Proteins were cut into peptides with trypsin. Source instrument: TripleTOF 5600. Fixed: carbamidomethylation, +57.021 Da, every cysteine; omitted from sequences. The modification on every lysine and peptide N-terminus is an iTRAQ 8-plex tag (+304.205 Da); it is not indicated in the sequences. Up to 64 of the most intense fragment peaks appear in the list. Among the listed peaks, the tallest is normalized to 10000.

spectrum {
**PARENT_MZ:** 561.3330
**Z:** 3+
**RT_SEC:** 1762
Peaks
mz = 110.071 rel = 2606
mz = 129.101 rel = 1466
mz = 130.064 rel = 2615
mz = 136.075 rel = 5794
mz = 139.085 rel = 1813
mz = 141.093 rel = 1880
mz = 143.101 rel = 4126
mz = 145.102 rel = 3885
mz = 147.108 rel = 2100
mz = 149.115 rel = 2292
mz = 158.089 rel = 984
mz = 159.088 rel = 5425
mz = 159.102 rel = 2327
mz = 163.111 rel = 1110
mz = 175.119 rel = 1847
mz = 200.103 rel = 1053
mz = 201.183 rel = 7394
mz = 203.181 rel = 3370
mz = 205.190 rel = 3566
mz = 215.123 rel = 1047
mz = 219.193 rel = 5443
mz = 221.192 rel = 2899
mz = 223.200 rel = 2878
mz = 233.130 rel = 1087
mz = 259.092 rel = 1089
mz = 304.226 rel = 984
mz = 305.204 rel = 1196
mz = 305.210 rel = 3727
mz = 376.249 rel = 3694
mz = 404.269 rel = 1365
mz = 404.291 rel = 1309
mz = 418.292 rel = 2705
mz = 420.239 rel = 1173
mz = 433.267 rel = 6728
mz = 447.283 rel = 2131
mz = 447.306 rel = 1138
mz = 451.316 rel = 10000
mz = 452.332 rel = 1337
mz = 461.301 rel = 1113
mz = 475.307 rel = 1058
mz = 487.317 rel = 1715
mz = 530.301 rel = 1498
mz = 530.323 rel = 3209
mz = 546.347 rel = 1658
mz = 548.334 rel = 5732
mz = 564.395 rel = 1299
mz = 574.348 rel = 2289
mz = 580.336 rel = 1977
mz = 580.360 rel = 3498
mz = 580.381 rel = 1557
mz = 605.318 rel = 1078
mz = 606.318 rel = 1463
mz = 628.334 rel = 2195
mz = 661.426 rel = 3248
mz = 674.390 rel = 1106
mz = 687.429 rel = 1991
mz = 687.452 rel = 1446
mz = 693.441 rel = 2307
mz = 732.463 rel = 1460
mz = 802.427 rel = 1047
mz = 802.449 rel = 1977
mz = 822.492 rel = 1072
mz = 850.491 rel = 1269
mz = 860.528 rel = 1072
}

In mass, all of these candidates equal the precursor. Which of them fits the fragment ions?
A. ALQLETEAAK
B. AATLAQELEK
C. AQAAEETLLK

Pick B, AATLAQELEK. Totals of matched b and y ions: 2 for A, 10 for B and 3 for C.

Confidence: 0.99
Peaks accounted for: 305.21 = whole tag, 376.25 = b1, 447.28 = b2, 451.32 = y1, 530.32 = b3-H2O, 548.33 = b3, 580.36 = y2, 661.43 = b4, 693.44 = y3, 732.46 = b5, 822.49 = y4, 860.53 = b6